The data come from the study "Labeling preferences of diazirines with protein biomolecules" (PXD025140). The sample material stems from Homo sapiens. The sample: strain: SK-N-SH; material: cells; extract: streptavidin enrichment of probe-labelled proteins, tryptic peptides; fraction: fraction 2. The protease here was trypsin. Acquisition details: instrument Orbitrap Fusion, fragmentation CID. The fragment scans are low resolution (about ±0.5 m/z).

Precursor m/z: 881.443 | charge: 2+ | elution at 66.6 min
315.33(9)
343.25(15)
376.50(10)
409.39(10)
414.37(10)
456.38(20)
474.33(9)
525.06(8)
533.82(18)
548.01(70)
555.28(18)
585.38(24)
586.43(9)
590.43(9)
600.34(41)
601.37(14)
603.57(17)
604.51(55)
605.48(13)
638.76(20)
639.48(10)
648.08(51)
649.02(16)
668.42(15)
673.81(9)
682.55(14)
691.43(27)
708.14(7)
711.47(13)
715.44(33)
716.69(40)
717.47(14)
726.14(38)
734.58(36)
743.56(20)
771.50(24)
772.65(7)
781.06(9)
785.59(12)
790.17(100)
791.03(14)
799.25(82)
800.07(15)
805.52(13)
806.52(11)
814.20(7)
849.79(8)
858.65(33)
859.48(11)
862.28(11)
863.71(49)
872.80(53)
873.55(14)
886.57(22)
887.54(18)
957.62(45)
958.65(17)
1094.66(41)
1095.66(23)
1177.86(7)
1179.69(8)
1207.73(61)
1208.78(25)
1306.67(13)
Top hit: (+229.16)-LLEGEDAHLSSSQF
How sure: firm, 99%
Also possible: n/a
Modified residues: a TMT 6/10/11-plex tag on the N-terminus; Theoretical neutral mass: 1760.8784 Da; Backbone bonds with an ion: 11 of 13; From protein: Keratin, type I cytoskeletal 14 (KRT14, P02533); Position in protein: 418-431; Taxon: Homo sapiens; Observed mass: 1760.871 Da; Termini: one end was not made by the enzyme; Order not fixed by the main ion series: G4-E5, S12-Q13
Ion assignments: {"a1": 315.33, "b1": 343.25, "b2": 456.38, "b8++": 548.01, "y5": 555.28, "b3": 585.38, "b3 isotope": 586.43, "b9++": 604.51, "b10++": 648.08, "y6": 668.42, "b11++": 691.43, "a5": 743.56, "b5": 771.50, "b5 isotope": 772.65, "b13++": 799.25, "y7": 805.52, "precursor-H2O++": 872.80, "b6": 886.57, "b7": 957.62, "b7 isotope": 958.65, "b8": 1094.66, "b8 isotope": 1095.66, "a9": 1179.69, "b9": 1207.73, "b9 isotope": 1208.78, "y12": 1306.67}